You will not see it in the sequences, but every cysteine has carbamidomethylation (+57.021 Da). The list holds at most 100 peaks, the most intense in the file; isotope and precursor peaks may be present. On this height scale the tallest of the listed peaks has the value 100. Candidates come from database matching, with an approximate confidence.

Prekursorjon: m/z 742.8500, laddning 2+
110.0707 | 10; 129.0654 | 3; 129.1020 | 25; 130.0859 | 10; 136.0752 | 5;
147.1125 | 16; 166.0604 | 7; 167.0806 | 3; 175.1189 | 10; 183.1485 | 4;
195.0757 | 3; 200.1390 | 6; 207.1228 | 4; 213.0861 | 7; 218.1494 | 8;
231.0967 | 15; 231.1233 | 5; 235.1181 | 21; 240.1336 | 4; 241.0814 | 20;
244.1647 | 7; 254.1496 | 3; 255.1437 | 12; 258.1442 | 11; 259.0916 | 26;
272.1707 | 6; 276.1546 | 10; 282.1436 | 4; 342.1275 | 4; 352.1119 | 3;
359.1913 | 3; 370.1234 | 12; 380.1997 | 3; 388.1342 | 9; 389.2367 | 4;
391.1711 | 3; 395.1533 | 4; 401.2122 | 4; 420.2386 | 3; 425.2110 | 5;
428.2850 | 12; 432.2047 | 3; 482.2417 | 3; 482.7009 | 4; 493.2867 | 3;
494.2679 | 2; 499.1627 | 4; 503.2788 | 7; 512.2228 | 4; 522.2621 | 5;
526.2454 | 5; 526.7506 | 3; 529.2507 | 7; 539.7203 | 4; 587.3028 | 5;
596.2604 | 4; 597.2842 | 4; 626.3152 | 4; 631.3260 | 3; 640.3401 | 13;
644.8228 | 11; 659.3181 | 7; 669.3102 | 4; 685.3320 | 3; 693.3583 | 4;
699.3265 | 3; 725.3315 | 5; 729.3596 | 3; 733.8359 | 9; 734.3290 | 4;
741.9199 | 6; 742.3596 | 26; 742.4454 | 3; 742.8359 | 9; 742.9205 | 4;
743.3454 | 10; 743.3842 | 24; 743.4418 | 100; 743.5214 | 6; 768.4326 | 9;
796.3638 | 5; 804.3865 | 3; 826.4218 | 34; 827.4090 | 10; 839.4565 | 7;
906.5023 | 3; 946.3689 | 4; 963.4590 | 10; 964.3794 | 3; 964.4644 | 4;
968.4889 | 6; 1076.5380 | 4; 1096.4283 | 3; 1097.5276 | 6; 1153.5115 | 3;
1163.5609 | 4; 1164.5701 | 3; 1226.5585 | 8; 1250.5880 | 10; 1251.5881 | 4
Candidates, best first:
1. EEEEEAKHNLEK, confident
Precursor error: +4.3 ppm
Matched intensity: 29%
Bond coverage: 9 of 11
From protein: Myosin-9 (MYH9, P35579)
Protein positions: 1346-1357
Taxon: Homo sapiens
Precursor neutral mass: 1483.685 Da
Residues the ladder does not order: none
Marked peaks:
110.0707  immonium H
129.1020  y1-H2O+
130.0859  y1-NH3+
147.1125  y1+
231.0967  a2+
241.0814  b2-H2O+
258.1442  y2-H2O+
259.0916  b2+
276.1546  y2+
370.1234  b3-H2O+
380.1997  int. KHN
388.1342  b3+
389.2367  y3+
420.2386  y7++
482.7009  b8-H2O++
493.2867  int. KHNL
499.1627  b4-H2O+
503.2788  y4+
539.7203  b9-H2O++
596.2604  b10-H2O++
640.3401  y5+
669.3102  y11-H2O++
733.8359  parent-H2O++
768.4326  y6+

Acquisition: The sample under study is from Homo sapiens. Sample conditions: clinical group: histologically normal; time: adult; material: CD8+ T cells; extract: basic reversed-phase peptide fractionation; method: basic reversed-phase fractionation, LTQ Orbitrap Elite; fraction: 10. Ions fragmented via HCD.